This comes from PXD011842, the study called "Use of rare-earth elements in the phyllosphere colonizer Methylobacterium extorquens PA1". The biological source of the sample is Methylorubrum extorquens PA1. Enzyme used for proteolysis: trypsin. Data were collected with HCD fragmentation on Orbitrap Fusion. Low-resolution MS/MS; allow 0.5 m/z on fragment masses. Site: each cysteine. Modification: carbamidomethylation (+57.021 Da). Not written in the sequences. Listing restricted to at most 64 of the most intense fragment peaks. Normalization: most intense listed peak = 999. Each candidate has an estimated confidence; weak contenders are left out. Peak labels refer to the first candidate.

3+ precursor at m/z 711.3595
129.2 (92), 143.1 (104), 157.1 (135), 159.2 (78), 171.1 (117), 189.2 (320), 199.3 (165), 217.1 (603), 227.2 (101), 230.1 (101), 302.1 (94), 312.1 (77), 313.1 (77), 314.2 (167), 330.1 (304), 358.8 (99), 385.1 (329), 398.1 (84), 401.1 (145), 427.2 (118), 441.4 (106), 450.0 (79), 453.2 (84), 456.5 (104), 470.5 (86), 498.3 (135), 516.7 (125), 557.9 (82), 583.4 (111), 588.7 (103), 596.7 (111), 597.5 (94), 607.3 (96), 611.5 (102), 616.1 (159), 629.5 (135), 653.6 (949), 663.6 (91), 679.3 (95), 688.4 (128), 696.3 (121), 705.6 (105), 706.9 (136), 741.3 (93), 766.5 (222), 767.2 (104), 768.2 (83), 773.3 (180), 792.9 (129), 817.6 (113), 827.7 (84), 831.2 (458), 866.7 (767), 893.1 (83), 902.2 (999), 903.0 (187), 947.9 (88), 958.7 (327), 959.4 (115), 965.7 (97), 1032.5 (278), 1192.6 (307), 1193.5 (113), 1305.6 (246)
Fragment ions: 189.2 = a2+; 217.1 = b2+; 302.1 = a3+; 312.1 = b3-H2O+; 330.1 = b3+; 401.1 = b4+; 516.7 = y9++; 583.4 = b6-H2O+; 596.7 = y10++; 653.6 = y11++; 688.4 = y5+; 696.3 = b7-H2O+; 705.6 = precursor-H2O+++; 766.5 = y13++; 817.6 = y6+; 831.2 = y14++; 866.7 = y15++; 893.1 = y16-H2O++; 902.2 = y16++; 958.7 = y17++; 1032.5 = y9+; 1192.6 = y10+; 1193.5 = y10+ isotope; 1305.6 = y11+
Likeliest peptide: SEIAAELILCGGTEEQKQR
Match confidence: confident
Molecular formula: C88H150N26O33S
Theoretical neutral mass: 2131.0579 Da
Mass error: -0.6 ppm
Intensity explained: 61%
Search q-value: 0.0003